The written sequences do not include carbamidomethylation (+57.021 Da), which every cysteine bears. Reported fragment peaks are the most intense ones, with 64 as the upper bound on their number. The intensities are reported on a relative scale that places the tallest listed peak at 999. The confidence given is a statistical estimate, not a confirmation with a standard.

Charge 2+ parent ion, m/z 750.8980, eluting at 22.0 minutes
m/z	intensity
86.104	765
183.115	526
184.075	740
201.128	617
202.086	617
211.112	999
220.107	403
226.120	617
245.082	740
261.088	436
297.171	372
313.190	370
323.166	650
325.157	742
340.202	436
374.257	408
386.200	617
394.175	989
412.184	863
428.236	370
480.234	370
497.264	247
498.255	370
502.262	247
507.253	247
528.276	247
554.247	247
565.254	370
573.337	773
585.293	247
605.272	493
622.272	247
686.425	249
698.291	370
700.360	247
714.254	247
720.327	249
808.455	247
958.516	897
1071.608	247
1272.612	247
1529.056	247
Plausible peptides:
#1 EVNSLGSQIAQINK, very likely
Molecular formula: C63H109N19O23
Error: -8.6 ppm
Matched intensity: 32%
Cleavages seen: 4 of 13
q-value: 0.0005
Order taken from the database: E1-S4, G6-Q8, A10-K14
Assignments: y5 (573.34); y6 (686.43); y9 (958.52); y10 (1071.61); b2-H2O (211.11); b3-H2O (325.16); b4-H2O (412.18); a2 (201.13); int(QIA) (313.19); int(LGSQ) (386.20)

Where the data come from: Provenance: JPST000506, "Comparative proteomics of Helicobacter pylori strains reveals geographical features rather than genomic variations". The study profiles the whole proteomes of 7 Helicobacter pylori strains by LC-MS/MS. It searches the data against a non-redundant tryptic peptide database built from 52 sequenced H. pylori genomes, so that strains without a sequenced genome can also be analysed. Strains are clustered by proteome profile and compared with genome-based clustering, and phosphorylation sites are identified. Experimental condition: organism: Helicobacter pylori. The digestion used trypsin.